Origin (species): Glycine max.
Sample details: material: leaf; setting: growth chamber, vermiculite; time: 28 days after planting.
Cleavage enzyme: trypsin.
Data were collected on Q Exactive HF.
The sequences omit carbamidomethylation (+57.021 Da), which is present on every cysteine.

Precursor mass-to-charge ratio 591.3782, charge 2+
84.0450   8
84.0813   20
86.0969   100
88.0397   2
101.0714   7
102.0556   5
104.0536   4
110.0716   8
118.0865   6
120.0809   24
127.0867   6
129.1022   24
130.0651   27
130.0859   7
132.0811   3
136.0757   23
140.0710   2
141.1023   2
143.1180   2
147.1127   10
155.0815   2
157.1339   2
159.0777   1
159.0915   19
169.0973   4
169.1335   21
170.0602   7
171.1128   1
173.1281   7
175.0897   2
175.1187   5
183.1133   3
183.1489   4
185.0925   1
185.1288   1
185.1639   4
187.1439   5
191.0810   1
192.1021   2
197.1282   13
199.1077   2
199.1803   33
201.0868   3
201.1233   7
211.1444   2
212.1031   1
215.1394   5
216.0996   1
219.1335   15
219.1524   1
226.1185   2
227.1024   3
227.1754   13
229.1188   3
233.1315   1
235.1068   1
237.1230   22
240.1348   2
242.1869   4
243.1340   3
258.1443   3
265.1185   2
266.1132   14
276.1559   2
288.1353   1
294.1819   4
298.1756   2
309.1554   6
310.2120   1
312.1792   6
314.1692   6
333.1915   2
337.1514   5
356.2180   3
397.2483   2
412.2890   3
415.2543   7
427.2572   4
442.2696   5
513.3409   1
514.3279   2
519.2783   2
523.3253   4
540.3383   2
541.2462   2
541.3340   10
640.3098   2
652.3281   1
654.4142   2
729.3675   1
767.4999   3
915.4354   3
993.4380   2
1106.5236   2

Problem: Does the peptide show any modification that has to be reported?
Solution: Modifications to report: none.

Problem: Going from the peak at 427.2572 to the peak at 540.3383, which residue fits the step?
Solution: They sit 113.0811 apart, and that matches leucine or isoleucine (L/I) (residue mass 113.0841).

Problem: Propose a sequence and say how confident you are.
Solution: ILEALKVPVTV - firm

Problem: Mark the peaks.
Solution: immonium L/I 86.0969, a2 199.1803, immonium K-NH3 84.0813, y2 219.1335, b2 227.1754, immonium E-H2O 84.0450, y4 415.2543, y2-H2O 201.1233, y1 118.0865, internal LEA 314.1692, immonium E 102.0556, internal EALK 442.2696, b4 427.2572, internal ALKV 412.2890, b7 767.4999, b3 356.2180, internal PVT 298.1756, y5 514.3279, b5 540.3383, y4-H2O 397.2483

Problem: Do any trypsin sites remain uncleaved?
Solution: The sequence shows 1: after K6.

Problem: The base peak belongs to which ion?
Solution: The ion at m/z 86.0969 is immonium L/I, corresponding to the immonium ion of leucine or isoleucine.

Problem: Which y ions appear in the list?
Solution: y1, y2, y4 and y5.

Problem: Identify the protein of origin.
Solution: NAD-dependent epimerase/dehydratase domain-containing protein (LOC100795966, I1JFA6), residues 393 to 403; it is shared, with other genes numbering 1.